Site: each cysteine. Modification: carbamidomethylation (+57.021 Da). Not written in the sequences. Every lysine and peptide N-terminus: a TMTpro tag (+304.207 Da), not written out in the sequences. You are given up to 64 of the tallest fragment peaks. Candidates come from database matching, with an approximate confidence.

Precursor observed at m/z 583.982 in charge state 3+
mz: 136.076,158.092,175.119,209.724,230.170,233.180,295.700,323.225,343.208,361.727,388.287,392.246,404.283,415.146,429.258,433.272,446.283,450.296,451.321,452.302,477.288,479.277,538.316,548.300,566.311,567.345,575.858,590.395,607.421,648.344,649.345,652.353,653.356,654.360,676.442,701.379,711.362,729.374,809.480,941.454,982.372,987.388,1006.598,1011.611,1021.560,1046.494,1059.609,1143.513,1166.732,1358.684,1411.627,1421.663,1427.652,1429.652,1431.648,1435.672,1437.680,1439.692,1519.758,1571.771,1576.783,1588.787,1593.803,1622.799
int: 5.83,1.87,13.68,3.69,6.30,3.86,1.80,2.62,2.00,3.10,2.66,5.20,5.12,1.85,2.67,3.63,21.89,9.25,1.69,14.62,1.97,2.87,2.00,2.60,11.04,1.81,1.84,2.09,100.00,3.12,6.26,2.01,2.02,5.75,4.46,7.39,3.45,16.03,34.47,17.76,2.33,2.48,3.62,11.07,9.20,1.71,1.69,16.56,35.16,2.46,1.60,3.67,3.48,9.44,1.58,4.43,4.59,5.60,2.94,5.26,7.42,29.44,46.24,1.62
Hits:
* SSSYPDSN(+0.98)KR	99%
Mods: deamidation on N8
Chemical formula: C62[13C]14H122N16[15N]4O26
Monoisotopic mass: 1748.9190 Da
Intensity explained: 47%
Bond coverage: 8 of 9
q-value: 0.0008
Taxon: Python bivittatus
Observed mass: 1748.924 Da
Identified fragments:
136.076	immonium Y
158.092	y1-17
175.119	y1
295.700	y2-17^2
361.727	y3^2
392.246	b1
415.146	internal-PDSN(+0.98)
479.277	b2
538.316	a3
548.300	b3-18
566.311	b3
590.395	y2-17
607.421	y2
701.379	a4
711.362	b4-18
729.374	b4
809.480	y4
941.454	b6
1021.560	y6
1143.513	b8
1358.684	y9

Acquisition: The sample was obtained from Python bivittatus. Sample conditions: material: heart ventricle tissue; mixed: pooled feeding timepoints (TMT multiplex). The protease here was trypsin. What were the spectra measured on? Q Exactive HF-X. Processing: isotope clusters collapsed and converted to charge 1; other peaks left as measured.